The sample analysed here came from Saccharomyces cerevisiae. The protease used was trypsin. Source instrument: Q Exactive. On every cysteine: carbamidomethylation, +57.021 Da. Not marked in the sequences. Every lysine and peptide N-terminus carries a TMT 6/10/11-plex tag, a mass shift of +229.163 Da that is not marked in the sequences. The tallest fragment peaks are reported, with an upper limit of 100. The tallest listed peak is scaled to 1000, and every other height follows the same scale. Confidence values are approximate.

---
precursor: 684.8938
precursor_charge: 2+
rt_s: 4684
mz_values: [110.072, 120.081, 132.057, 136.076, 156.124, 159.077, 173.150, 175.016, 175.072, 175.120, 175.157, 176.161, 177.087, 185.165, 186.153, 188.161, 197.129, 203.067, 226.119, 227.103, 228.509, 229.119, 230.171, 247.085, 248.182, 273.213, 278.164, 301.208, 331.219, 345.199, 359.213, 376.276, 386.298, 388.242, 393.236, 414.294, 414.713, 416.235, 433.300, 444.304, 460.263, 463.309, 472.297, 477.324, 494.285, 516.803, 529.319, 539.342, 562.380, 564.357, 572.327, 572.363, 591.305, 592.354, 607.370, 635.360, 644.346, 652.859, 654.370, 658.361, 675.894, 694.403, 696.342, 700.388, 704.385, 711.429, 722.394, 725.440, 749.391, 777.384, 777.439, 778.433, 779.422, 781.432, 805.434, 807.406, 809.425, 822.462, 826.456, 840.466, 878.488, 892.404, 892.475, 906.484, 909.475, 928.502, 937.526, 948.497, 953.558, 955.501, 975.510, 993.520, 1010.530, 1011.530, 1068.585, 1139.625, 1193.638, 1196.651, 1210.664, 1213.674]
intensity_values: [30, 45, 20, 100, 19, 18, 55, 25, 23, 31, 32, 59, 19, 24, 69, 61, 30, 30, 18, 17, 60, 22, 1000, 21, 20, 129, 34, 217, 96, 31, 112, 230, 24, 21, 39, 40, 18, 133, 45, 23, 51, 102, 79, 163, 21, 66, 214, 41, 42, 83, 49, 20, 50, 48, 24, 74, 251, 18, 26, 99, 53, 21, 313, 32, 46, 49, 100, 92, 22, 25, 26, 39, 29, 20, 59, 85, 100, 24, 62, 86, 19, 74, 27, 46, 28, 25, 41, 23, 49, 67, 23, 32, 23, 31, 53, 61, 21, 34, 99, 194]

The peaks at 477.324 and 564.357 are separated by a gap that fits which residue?
The residue matching the gap of 87.033 is serine (S), residue mass 87.032.

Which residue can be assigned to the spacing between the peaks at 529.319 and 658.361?
The spacing comes out at 129.042. That corresponds to glutamate (E), residue mass 129.043.

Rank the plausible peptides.
1. AIDEFSTK [0.99]

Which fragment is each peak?
- cleaved tag, 230.17
- y1, 376.28
- b1, 301.21
- b3, 529.32
- y2, 477.32
- a1, 273.21
- b4, 658.36
- y5, 840.47
- y3, 564.36
- y6, 955.50
- b5, 805.43
- p-H2O(2+), 675.89
- y7, 1068.59
- y4, 711.43
- immonium F, 120.08
- b2, 414.29
- b7, 993.52
- b6, 892.48
- a5, 777.44
- y5-H2O, 822.46
- a2, 386.30
- b7-H2O, 975.51
- y4-NH3, 694.40